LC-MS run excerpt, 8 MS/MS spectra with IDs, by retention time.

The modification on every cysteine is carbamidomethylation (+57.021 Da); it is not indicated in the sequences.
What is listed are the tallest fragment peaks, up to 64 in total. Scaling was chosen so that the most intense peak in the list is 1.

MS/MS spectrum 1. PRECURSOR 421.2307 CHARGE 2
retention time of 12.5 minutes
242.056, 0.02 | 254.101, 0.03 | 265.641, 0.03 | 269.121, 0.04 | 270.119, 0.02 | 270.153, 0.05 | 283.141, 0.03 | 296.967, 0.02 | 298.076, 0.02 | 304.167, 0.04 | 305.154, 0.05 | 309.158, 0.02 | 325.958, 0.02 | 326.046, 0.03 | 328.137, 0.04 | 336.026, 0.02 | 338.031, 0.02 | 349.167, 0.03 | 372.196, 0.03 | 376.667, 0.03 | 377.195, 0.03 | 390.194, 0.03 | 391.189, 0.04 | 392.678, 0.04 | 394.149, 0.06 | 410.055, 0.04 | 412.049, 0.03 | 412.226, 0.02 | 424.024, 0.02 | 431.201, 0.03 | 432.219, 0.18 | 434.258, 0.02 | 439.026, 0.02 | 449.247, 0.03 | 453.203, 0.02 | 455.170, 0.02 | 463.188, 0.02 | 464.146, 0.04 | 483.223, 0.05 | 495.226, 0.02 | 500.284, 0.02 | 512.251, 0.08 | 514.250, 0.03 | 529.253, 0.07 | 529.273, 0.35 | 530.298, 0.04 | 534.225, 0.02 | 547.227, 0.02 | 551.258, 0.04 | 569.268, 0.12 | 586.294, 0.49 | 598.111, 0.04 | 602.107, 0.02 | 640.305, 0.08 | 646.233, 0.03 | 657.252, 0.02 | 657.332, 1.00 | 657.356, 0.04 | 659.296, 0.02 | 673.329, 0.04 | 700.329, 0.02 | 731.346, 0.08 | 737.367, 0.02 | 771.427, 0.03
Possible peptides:
1. ALAGPGAER: near certain
Ion assignments: y4 at 432.219, y5 at 529.273, y6 at 586.294, y7 at 657.332, y5-NH3 at 512.251, y6-NH3 at 569.268, y7-NH3 at 640.305, y8-NH3++ at 377.195, b6-H2O at 449.247, p-H2O++ at 412.226, int(AGPG) at 283.141

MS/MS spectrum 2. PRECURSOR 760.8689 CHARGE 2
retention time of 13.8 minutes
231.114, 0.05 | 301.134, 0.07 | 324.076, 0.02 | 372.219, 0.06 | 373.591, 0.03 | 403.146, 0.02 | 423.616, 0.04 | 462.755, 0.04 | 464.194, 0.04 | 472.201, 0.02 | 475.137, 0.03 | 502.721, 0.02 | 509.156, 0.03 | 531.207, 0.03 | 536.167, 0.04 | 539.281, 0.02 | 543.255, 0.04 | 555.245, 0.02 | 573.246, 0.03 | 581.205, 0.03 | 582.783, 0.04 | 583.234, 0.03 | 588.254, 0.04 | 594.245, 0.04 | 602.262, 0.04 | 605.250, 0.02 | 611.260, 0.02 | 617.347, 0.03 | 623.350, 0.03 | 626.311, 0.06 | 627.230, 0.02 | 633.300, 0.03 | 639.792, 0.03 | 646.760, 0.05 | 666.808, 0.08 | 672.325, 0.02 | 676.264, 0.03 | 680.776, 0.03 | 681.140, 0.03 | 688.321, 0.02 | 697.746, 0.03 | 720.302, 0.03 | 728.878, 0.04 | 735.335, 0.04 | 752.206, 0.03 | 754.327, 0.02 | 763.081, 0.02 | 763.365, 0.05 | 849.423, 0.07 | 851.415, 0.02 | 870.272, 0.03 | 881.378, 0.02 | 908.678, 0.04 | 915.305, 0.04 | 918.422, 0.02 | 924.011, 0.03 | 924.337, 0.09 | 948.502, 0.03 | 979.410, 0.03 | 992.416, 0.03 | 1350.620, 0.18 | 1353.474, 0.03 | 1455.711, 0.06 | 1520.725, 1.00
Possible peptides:
1. AVADDTVSM[+15.9949]KDPQK: very likely
Ion assignments: y3 at 372.219, y7 at 849.423, y10++ at 582.783, y12 at 1350.620, b5 at 472.201, b6 at 573.246, b7 at 672.325, y12-H2O++ at 666.808, b6-H2O at 555.245, p at 1520.725

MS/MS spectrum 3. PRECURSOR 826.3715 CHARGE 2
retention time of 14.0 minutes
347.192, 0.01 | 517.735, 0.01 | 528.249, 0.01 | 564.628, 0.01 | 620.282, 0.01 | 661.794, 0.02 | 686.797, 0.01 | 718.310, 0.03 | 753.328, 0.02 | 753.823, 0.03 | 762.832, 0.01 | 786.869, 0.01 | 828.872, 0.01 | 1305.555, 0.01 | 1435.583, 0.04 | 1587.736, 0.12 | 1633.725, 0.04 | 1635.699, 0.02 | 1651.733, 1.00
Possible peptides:
1. TLDRDHFM[+15.9949]SADEAK: very likely
Ion assignments: y3 at 347.192, y6 at 620.282, y11++ at 661.794, b11 at 1305.555, b13++ at 753.328, p at 1651.733, b13++ isotope at 753.823

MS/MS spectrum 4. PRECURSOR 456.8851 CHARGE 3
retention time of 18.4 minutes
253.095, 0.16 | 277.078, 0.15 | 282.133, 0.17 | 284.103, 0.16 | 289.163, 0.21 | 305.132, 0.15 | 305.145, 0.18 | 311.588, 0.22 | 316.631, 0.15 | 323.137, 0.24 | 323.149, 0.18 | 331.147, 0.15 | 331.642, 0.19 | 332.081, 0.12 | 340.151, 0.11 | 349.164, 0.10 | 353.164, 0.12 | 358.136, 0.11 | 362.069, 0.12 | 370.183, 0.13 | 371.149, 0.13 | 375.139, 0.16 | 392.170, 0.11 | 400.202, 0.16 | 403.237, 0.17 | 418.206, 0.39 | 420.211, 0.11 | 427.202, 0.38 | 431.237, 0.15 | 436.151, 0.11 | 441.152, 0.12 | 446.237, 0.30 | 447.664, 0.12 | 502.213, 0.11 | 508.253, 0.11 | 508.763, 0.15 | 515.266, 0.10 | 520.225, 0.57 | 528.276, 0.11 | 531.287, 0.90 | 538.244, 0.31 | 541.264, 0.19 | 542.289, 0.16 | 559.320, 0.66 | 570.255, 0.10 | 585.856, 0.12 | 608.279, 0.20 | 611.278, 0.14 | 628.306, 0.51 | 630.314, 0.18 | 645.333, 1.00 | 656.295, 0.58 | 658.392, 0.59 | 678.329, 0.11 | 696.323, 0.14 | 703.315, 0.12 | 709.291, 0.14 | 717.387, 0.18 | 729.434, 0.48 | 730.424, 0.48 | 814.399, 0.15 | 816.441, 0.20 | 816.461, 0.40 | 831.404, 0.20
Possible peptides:
1. HGQSQWNLENR: near certain
Ion assignments: y2 at 289.163, y3 at 418.206, y4 at 531.287, y5 at 645.333, y6 at 831.404, b3 at 323.149, b5 at 538.244, y5-NH3 at 628.306, y6-NH3 at 814.399, b3-H2O at 305.132, b4-H2O at 392.170, b5-H2O at 520.225

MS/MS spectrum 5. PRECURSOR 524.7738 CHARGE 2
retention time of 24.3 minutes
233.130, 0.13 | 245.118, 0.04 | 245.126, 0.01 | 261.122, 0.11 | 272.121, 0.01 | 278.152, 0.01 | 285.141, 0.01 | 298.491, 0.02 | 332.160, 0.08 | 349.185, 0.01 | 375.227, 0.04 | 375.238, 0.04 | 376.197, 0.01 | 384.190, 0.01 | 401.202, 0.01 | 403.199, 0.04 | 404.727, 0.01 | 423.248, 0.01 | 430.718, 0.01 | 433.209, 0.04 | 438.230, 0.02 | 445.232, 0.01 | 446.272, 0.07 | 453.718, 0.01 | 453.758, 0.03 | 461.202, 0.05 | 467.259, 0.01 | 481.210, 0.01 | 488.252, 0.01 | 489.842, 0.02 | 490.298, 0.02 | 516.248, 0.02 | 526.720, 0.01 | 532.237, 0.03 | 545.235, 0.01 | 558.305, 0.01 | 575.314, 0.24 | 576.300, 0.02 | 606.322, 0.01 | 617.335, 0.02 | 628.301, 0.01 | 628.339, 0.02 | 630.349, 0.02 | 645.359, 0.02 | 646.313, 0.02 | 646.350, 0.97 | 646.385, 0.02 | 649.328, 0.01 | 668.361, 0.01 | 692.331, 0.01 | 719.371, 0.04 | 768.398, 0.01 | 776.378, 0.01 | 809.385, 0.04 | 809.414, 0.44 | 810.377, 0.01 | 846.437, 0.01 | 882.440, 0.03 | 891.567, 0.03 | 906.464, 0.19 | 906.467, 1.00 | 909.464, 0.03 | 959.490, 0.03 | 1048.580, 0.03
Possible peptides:
1. AAPYAEALSR: near certain
Ion assignments: y3 at 375.238, y4 at 446.272, y5 at 575.314, y6 at 646.350, y7 at 809.414, y8 at 906.467, b4 at 403.199, y2-NH3 at 245.126, y6-H2O at 628.339, y9-H2O at 959.490, int(PY-CO) at 233.130, int(PY) at 261.122, int(AEA) at 272.121, int(APY) at 332.160, int(EALS) at 401.202, int(PYAE) at 461.202, int(PYAEA) at 532.237

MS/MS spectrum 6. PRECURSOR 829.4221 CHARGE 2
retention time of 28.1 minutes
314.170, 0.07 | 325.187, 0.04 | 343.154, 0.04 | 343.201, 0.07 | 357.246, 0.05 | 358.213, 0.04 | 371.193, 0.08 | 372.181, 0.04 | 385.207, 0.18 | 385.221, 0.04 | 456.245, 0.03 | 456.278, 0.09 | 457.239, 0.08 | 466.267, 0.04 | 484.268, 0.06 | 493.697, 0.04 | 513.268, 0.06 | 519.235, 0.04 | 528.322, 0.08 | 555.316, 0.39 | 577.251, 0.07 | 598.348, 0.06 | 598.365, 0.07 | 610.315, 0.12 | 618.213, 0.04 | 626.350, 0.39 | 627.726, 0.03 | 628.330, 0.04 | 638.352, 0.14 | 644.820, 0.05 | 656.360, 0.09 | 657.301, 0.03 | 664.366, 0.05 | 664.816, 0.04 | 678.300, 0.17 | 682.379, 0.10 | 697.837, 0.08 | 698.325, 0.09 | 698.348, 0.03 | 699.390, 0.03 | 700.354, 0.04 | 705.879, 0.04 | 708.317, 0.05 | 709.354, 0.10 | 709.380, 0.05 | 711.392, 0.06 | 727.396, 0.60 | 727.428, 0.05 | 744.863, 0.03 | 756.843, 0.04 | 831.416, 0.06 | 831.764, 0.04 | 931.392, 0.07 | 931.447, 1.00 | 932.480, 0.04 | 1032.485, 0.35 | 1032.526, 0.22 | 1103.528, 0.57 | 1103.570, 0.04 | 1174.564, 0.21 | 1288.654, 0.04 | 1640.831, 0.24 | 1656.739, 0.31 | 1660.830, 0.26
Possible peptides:
1. AVAELAATPGVTSEEGR: very likely
Ion assignments: y5 at 577.251, y6 at 678.300, y9 at 931.447, y10 at 1032.485, y11 at 1103.528, y12 at 1174.564, b4 at 371.193, b5 at 484.268, b6 at 555.316, b7 at 626.350, b8 at 727.396, b5-H2O at 466.267, b8-H2O at 709.380, a5 at 456.278, int(AEL) at 314.170, int(AELA) at 385.207

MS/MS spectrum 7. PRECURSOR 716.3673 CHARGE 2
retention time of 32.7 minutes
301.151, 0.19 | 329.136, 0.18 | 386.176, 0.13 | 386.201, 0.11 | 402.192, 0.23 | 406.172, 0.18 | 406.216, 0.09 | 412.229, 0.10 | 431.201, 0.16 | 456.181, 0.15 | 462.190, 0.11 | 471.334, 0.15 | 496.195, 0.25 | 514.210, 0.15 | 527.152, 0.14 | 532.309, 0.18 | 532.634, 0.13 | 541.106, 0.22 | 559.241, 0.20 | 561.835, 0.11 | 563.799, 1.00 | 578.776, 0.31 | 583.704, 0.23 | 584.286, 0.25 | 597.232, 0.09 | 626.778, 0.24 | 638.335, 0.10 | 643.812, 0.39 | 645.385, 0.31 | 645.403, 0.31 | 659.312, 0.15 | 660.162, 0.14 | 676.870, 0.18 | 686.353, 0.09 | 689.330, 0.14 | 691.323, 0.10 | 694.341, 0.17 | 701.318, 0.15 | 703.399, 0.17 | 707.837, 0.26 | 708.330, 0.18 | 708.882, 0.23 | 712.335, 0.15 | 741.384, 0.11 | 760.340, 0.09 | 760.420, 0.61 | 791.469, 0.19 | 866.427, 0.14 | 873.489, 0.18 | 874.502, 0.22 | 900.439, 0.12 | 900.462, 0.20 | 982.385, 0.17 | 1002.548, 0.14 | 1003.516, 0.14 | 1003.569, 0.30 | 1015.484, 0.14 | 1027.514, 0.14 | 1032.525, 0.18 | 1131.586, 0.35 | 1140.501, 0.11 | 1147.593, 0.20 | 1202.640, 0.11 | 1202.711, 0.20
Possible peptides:
1. TGAAEELDLNGTIK: near certain
Ion assignments: y5 at 532.309, y6 at 645.385, y7 at 760.420, y8 at 873.489, y9 at 1002.548, y10 at 1131.586, y11 at 1202.640, b4 at 301.151, b6 at 559.241, b9 at 900.439

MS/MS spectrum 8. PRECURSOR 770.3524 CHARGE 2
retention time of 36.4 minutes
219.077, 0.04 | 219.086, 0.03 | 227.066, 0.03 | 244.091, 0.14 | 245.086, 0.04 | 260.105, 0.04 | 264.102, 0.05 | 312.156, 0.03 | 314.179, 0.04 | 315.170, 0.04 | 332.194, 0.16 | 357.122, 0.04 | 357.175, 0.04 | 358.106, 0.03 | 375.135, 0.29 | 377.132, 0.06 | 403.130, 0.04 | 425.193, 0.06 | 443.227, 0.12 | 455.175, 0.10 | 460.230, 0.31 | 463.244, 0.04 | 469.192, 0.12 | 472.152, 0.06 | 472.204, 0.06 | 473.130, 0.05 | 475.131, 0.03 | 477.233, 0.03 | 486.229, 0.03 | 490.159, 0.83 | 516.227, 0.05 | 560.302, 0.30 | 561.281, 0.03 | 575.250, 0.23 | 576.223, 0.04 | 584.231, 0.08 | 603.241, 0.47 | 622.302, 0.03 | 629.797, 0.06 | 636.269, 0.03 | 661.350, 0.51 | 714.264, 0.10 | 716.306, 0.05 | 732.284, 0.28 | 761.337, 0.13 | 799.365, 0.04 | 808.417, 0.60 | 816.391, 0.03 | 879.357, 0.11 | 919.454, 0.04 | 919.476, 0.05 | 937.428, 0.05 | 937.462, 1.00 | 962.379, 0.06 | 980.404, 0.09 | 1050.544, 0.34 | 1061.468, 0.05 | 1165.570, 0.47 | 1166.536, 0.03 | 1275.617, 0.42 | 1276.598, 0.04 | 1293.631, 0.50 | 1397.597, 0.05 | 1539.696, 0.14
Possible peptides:
1. DMQDIEFTVEQGK: near certain
Ion assignments: y3 at 332.194, y5 at 560.302, y6 at 661.350, y7 at 808.417, y8 at 937.462, y9 at 1050.544, y10 at 1165.570, y11 at 1293.631, b3 at 375.135, b4 at 490.159, b5 at 603.241, b6 at 732.284, b7 at 879.357, b8 at 980.404, y3-H2O at 314.179, y4-H2O at 443.227, y8-H2O at 919.454, y8-H2O++ at 460.230, y11-H2O at 1275.617, y11-NH3 at 1276.598, b3-H2O at 357.122, b3-NH3 at 358.106, b4-H2O at 472.152, b4-NH3 at 473.130, b9-H2O at 1061.468, a2 at 219.077, a5 at 575.250, p at 1539.696, int(QD) at 244.091, int(MQ) at 260.105, int(QDI) at 357.175, int(EFTV) at 477.233

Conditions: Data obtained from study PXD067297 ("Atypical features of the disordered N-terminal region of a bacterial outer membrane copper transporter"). This sample is of Caulobacter vibrioides NA1000 origin. Conditions of this sample: strain: NA1000; medium: PYE. For digestion, trypsin was used. Source instrument: timsTOF Pro.